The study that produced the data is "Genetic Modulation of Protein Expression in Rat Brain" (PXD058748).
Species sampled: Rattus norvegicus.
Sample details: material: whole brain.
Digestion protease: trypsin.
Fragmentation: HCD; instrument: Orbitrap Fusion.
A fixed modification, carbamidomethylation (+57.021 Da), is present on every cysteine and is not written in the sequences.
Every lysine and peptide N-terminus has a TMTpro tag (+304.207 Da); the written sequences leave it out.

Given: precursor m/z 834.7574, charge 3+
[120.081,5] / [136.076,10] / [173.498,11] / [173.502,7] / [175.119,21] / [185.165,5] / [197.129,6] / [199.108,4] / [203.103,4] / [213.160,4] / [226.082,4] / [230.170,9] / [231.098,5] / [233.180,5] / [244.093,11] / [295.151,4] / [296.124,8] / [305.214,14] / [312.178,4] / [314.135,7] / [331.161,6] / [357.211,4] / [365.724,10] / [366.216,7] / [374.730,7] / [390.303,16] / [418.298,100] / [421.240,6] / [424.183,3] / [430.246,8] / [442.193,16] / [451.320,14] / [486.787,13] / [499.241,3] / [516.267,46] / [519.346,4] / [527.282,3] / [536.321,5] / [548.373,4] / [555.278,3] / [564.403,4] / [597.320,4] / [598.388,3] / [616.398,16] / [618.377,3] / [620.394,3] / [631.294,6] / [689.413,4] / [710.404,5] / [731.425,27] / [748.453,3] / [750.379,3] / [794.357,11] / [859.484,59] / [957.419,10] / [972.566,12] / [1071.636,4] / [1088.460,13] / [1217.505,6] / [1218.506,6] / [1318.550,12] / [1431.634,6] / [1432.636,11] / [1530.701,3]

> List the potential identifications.
IPTDQIVLTEMYYDGFHR
Match probability: 99%

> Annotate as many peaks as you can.
| m/z | ion |
|---|---|
| 418.298 | b1 |
| 859.484 | b5 |
| 516.267 | y4 |
| 731.425 | b4 |
| 175.119 | y1 |
| 390.303 | a1 |
| 616.398 | b3 |
| 442.193 | PTDQ internal |
| 305.214 | intact tag |
| 1088.460 | y8 |
| 972.566 | b6 |
| 1318.550 | y10 |
| 794.357 | y6 |
| 244.093 | DQ internal |
| 957.419 | y7 |
| 136.076 | imm Y |
| 296.124 | PTD-H2O internal |
| 314.135 | PTD internal |
| 1218.506 | y9 M+1 |
| 1431.634 | y11 |
| 631.294 | y5 |
| 1217.505 | y9 |
| 120.081 | imm F |
| 231.098 | TE internal |
| 185.165 | IV-CO internal |
| 295.151 | y2-NH3 |
| 1071.636 | b7 |
| 203.103 | TE-CO internal |
| 199.108 | PT internal |
| 312.178 | y2 |
| 213.160 | IV internal |
| 598.388 | b3-H2O |
| 499.241 | y4-NH3 |
| 1530.701 | y12 |
| 555.278 | PTDQI internal |

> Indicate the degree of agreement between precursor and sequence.
The error is -3.3 ppm, given a calculated m/z of 834.7601.